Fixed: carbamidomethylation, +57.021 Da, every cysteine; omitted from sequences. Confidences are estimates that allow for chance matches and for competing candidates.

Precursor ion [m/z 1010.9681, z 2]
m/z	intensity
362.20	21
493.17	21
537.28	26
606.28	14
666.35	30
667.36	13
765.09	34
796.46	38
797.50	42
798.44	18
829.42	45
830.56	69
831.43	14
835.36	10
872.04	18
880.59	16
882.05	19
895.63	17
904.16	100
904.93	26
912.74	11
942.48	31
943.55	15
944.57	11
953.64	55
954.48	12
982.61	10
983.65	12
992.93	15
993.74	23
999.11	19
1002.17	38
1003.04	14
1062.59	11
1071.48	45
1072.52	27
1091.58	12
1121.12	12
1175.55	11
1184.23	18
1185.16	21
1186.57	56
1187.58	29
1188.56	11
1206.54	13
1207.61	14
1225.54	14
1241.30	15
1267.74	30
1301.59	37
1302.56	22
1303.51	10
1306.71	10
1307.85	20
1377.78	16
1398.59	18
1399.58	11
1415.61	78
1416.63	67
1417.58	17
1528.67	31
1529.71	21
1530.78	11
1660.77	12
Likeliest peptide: DVFMLNDDELYESFKR - almost certain, 99%
Theoretical neutral mass: 2019.9248 Da | Precursor error: -1.6 ppm | Backbone bonds with an ion: 12 of 15 | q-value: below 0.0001 | Observed mass: 2019.922 Da | Residues the ladder does not order: S13-R16
Assigned peaks: 362.20 -> b3, 493.17 -> b4, 537.28 -> y4, 606.28 -> b5, 666.35 -> y5, 667.36 -> y5 iso1, 765.09 -> y12^2, 829.42 -> y6, 830.56 -> y13^2, 835.36 -> b7, 904.16 -> y14^2, 942.48 -> y7, 943.55 -> y7 iso1, 953.64 -> y15^2, 1002.17 -> precursor-18^2, 1071.48 -> y8, 1072.52 -> y8 iso1, 1175.55 -> b10-17, 1186.57 -> y9, 1187.58 -> y9 iso1, 1301.59 -> y10, 1302.56 -> y10 iso1, 1398.59 -> y11-17, 1399.58 -> y11-17 iso1, 1415.61 -> y11, 1416.63 -> y11 iso1, 1528.67 -> y12, 1529.71 -> y12 iso1

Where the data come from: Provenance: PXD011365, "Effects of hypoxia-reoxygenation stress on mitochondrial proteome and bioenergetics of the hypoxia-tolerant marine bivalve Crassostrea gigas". The sample is from Magallana gigas. Sample conditions: material: gill mitochondria; extract: phosphoprotein-enriched mitochondrial proteins. Enzymatic digestion was performed using trypsin. MS2 resolution: low (0.5 m/z tolerance).